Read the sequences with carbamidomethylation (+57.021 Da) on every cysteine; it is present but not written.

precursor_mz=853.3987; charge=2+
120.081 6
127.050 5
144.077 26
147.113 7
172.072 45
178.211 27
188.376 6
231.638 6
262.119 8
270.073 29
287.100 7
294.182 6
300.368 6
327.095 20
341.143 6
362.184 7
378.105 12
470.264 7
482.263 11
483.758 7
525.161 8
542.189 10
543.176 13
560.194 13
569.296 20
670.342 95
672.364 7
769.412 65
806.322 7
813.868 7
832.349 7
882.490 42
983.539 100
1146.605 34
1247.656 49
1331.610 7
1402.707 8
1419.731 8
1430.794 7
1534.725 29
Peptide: [Carbamyl]-QDGDTYTLVTSSTFK
Estimated confidence: tentative, 60%
Fragment assignments:
- F immonium, 120.081
- a1, 144.077
- y1, 147.113
- b1, 172.072
- b2-17, 270.073
- b2, 287.100
- y2, 294.182
- b3-17, 327.095
- y4, 482.263
- y9-17^2+, 483.758
- b5-18, 542.189
- b5-17, 543.176
- b5, 560.194
- y5, 569.296
- y6, 670.342
- y7, 769.412
- y8, 882.490
- y9, 983.539
- y10, 1146.605
- y11, 1247.656
- y14, 1534.725

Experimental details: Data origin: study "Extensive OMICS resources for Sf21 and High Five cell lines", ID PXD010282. Organisms in this study: Spodoptera frugiperda and Trichoplusia ni. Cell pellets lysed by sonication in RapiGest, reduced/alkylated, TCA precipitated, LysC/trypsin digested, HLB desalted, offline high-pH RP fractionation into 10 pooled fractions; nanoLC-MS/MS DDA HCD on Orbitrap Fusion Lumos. Conditions of this sample: strain: High Five; material: cells; extract: tryptic peptides, high pH reversed-phase prefractionated; method: MaxQuant Andromeda peak list, HCD FTMS. Digestion of the proteins employed trypsin. The software merged each recognised isotope cluster into one peak at charge 1.